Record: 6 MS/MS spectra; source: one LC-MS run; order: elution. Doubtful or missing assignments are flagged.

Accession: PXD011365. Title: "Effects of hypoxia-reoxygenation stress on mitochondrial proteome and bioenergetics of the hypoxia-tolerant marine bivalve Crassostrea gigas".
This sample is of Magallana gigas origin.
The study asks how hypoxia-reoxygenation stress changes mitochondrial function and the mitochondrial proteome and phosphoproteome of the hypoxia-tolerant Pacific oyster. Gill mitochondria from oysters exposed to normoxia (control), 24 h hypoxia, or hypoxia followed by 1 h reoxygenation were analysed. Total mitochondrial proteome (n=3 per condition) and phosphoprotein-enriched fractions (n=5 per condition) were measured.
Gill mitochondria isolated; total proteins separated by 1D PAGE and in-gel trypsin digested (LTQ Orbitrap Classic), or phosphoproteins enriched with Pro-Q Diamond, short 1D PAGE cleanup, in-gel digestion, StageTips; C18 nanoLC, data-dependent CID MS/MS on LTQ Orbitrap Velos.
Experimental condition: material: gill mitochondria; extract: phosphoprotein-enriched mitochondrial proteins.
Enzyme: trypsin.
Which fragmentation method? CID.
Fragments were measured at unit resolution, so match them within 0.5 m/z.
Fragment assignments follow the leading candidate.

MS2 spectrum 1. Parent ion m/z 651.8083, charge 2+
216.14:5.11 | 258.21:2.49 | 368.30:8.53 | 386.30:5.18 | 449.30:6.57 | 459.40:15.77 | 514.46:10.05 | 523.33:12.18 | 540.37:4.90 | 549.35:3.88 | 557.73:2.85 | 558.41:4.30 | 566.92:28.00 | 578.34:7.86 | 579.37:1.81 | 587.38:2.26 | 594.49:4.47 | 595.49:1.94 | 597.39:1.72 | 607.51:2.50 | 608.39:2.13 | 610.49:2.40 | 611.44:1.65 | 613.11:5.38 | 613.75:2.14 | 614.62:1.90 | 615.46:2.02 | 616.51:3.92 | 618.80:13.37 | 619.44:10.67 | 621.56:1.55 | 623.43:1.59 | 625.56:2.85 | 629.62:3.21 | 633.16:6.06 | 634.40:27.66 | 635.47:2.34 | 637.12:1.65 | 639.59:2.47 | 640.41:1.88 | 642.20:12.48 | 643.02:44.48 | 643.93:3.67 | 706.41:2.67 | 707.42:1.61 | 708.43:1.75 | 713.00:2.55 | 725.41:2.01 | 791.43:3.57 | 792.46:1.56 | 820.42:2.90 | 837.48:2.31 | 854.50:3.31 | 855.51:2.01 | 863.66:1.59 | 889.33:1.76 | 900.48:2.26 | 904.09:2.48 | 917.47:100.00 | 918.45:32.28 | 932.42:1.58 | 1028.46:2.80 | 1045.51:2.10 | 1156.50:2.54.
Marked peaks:
| m/z | ion |
|---|---|
| 917.47 | y7 |
| 643.02 | precursor-H2O^2 |
| 918.45 | y7 13C |
| 566.92 | y9^2 |
| 459.40 | y7^2 |
| 523.33 | y8^2 |
| 514.46 | y8-H2O^2 |
| 368.30 | b4-H2O |
| 578.34 | y4 |
| 449.30 | y3 |
| 386.30 | b4 |
| 854.50 | b8 |
| 820.42 | y6 |
| 706.41 | y5 |
| 1156.50 | b10 |
| 837.48 | b8-NH3 |
| 900.48 | y7-NH3 |
| 1045.51 | y8 |
| 725.41 | b7 |
| 855.51 | b8 13C |
| 597.39 | b6 |
Shortlist:
1) GLSQPNQEC[+71.0371]QK 75%

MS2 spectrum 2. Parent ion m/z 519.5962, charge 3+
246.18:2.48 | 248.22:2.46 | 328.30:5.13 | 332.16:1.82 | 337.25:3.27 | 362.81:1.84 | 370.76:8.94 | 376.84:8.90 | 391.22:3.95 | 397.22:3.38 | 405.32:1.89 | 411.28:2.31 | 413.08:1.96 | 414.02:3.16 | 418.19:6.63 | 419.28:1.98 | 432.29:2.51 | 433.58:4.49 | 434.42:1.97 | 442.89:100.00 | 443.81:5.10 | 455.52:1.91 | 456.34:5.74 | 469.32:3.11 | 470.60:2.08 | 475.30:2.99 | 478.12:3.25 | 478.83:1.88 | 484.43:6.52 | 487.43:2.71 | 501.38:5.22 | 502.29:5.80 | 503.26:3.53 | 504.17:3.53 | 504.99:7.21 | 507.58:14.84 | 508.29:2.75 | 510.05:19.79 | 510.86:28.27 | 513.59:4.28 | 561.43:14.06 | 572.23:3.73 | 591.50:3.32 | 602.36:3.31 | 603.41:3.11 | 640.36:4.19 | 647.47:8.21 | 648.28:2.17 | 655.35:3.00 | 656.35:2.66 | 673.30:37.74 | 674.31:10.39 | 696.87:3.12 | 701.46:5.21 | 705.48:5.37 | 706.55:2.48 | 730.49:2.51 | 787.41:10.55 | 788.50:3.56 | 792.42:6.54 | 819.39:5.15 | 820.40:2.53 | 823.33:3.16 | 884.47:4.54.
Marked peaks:
| m/z | ion |
|---|---|
| 442.89 | y9^2 or b9^2 |
| 673.30 | b6 or y6 |
| 561.43 | y12-H2O^2 |
| 787.41 | y8 |
| 376.84 | b7-H2O^2 |
| 647.47 | b13-H2O^2 |
| 418.19 | b3 |
| 572.23 | b5 |
| 788.50 | y8 13C |
| 602.36 | y5 |
| 730.49 | y7 |
| 246.18 | y2 |
| 419.28 | b3 13C |
Shortlist:
1) C[+71.0371]KDPGTPGGAVQEVK 70%

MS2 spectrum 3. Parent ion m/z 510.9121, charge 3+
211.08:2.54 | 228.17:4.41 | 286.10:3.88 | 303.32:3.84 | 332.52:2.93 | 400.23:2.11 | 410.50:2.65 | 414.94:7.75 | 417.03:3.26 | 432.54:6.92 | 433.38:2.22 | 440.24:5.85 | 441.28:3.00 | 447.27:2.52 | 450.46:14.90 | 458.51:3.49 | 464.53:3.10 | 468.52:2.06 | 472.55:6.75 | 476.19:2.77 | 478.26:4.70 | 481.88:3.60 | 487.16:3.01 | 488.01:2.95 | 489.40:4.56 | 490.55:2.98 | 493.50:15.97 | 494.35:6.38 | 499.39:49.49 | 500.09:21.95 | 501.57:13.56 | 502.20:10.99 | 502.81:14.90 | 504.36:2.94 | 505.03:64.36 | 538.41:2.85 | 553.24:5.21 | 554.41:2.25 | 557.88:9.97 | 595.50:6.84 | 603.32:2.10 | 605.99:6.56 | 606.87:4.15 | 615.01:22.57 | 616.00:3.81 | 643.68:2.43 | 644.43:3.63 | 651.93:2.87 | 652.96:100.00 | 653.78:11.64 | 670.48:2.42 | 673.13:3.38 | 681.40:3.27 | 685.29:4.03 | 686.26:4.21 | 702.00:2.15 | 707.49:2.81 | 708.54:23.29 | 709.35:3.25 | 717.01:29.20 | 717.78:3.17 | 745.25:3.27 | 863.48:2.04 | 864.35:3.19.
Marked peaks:
| m/z | ion |
|---|---|
| 505.03 | precursor-H2O^3 |
| 615.01 | y10^2 or b10^2 |
| 450.46 | y7^2 |
| 557.88 | y9^2 |
| 440.24 | y3 |
| 553.24 | y4 |
| 681.40 | y5 |
| 554.41 | y4 13C |
Shortlist:
1) QC[+71.0371]NSQAFQIHQR 75%

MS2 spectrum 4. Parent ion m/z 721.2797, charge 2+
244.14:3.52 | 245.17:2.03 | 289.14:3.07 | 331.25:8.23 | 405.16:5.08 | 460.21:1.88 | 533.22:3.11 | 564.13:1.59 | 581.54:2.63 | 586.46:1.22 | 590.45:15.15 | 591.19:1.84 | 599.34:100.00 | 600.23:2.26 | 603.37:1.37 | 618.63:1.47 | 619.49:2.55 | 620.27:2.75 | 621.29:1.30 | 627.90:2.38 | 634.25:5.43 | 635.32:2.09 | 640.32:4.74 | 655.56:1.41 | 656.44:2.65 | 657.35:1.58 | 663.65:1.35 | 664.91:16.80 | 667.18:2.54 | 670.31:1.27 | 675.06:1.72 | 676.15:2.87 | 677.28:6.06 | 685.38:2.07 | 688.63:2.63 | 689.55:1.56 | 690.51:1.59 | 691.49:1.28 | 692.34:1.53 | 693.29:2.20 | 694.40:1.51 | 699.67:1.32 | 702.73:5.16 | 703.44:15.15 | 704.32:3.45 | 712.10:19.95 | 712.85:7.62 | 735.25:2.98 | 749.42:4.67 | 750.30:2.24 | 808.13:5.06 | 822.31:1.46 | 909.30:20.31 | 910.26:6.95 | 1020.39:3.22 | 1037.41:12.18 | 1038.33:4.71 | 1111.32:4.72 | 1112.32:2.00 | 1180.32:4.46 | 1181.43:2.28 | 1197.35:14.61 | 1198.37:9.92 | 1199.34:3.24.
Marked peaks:
| m/z | ion |
|---|---|
| 599.34 | y9^2 |
| 909.30 | y7 |
| 712.10 | precursor-H2O^2 |
| 664.91 | y10^2 |
| 590.45 | y9-H2O^2 |
| 1197.35 | y9 |
| 1037.41 | y8 |
| 331.25 | y3 |
| 910.26 | y7 13C |
| 405.16 | b3 |
| 1111.32 | b8 |
| 1038.33 | y8 13C |
| 244.14 | y2 |
| 1020.39 | y8-NH3 |
| 533.22 | b4 |
| 735.25 | y6 |
| 620.27 | y5 |
| 1112.32 | b8 13C |
| 460.21 | y4 |
| 822.31 | b6 |
| 621.29 | y5 13C |
Shortlist:
1) LMC[+57.0215]QC[+71.0371]DC[+57.0215]ESPK 90%

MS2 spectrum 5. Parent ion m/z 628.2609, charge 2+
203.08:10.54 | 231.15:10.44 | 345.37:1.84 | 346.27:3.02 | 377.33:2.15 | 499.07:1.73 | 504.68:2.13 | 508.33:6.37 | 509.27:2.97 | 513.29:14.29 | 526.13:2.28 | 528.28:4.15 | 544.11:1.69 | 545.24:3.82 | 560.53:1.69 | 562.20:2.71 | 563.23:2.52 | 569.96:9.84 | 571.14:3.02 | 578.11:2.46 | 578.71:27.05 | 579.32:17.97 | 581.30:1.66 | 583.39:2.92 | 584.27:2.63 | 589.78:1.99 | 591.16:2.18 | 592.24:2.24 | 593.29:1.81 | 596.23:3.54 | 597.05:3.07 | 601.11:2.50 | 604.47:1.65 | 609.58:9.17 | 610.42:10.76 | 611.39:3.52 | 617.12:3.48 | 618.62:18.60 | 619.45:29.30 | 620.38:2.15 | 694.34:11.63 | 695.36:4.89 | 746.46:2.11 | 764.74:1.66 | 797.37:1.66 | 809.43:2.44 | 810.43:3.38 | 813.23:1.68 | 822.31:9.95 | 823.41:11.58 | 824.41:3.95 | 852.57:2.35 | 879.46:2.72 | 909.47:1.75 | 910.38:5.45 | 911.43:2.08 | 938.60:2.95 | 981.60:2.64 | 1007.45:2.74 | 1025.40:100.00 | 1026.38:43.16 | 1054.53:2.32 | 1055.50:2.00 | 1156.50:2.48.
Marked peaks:
| m/z | ion |
|---|---|
| 1025.40 | y9 |
| 1026.38 | y9 13C |
| 619.45 | precursor-H2O^2 |
| 578.71 | y10^2 |
| 513.29 | y9^2 |
| 694.34 | y6 |
| 823.41 | y7 |
| 203.08 | a2 |
| 231.15 | b2 |
| 569.96 | y10-H2O^2 |
| 508.33 | y4 |
| 910.38 | y8 |
| 695.36 | y6 13C |
| 824.41 | y7 13C |
| 545.24 | b5-NH3 |
| 346.27 | b3 |
| 1007.45 | y9-H2O |
| 879.46 | b8 |
| 562.20 | b5 |
| 1156.50 | y10 |
| 377.33 | y3 |
| 911.43 | y8 13C |
Shortlist:
1) VMN[+0.9840]SEGEMTEK 99%

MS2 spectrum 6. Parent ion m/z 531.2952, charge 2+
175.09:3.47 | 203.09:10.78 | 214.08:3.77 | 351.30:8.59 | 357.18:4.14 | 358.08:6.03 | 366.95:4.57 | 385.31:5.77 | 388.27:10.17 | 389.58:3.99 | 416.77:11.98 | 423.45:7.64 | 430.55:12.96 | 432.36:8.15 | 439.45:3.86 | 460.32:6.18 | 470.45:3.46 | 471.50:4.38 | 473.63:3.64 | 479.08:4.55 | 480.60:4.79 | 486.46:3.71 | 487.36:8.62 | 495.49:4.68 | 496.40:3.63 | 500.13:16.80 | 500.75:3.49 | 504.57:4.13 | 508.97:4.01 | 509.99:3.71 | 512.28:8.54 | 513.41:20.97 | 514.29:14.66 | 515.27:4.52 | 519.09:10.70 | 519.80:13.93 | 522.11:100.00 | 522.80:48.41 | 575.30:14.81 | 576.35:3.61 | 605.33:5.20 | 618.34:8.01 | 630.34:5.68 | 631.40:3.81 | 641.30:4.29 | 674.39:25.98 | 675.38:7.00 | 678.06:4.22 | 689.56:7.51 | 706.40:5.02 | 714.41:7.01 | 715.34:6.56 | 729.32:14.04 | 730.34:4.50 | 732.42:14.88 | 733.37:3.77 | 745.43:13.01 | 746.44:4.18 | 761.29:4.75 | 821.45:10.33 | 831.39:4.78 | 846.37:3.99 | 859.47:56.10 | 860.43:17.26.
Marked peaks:
| m/z | ion |
|---|---|
| 522.11 | precursor-H2O^2 |
| 859.47 | y8 |
| 674.39 | y6 |
| 860.43 | y8 13C |
| 575.30 | y5 |
| 745.43 | y7 |
| 430.55 | y8^2 |
| 203.09 | b2 |
| 388.27 | b4 |
| 487.36 | b5 |
| 675.38 | y6 13C |
| 460.32 | y4 |
| 746.44 | y7 13C |
| 576.35 | y5 13C |
| 175.09 | a2 |
Shortlist:
1) TTNAVN[+0.9840]LLSK 99%